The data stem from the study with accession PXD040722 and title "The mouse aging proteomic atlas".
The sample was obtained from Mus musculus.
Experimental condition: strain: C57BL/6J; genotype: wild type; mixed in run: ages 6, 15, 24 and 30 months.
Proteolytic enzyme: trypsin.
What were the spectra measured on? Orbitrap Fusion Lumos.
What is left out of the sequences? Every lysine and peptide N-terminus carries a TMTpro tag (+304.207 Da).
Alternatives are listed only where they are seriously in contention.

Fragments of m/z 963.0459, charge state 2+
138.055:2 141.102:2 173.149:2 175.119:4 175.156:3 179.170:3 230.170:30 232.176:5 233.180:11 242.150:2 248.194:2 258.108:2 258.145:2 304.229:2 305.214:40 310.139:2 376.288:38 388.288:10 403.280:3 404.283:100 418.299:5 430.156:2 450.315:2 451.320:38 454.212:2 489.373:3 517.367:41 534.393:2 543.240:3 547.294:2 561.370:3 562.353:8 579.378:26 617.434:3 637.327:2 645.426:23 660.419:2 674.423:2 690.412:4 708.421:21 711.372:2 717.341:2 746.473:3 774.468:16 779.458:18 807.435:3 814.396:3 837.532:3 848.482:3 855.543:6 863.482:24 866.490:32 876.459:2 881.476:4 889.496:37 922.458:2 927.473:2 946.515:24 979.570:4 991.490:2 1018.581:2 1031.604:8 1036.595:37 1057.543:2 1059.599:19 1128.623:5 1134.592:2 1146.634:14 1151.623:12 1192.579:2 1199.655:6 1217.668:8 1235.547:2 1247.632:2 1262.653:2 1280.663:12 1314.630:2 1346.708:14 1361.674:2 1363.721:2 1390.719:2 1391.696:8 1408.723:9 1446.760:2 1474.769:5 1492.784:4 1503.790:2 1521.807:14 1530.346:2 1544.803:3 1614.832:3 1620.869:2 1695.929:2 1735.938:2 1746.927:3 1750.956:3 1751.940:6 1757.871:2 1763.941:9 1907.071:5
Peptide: VIQEDGLSAEQK - 99%
Mods: only the fixed ones
Chemical formula: C71[13C]14H143N17[15N]4O28
Mass error: +0.5 ppm
Share of listed intensity explained: 76%
Bond coverage: 11 of 11
Order not shown by the fragments: none
Fragment assignments:
242.150	int. IQ
258.108	int. QE
258.145	int. GLS
305.214	cleaved tag
376.288	a1
404.283	b1
430.156	int. QEDG
451.320	y1
489.373	a2
517.367	b2
561.370	y2-H2O
562.353	y2-NH3
579.378	y2
617.434	a3
645.426	b3
690.412	y3-H2O
708.421	y3
746.473	a4
774.468	b4
779.458	y4
848.482	y5-H2O
866.490	y5
889.496	b5
946.515	b6
979.570	y6
1018.581	y7-H2O
1031.604	a7
1036.595	y7
1059.599	b7
1128.623	b8-H2O
1134.592	y8-NH3
1146.634	b8
1151.623	y8
1199.655	b9-H2O
1217.668	b9
1262.653	y9-H2O
1280.663	y9
1346.708	b10
1390.719	y10-H2O
1391.696	y10-NH3
1408.723	y10
1474.769	b11
1503.790	y11-H2O
1521.807	y11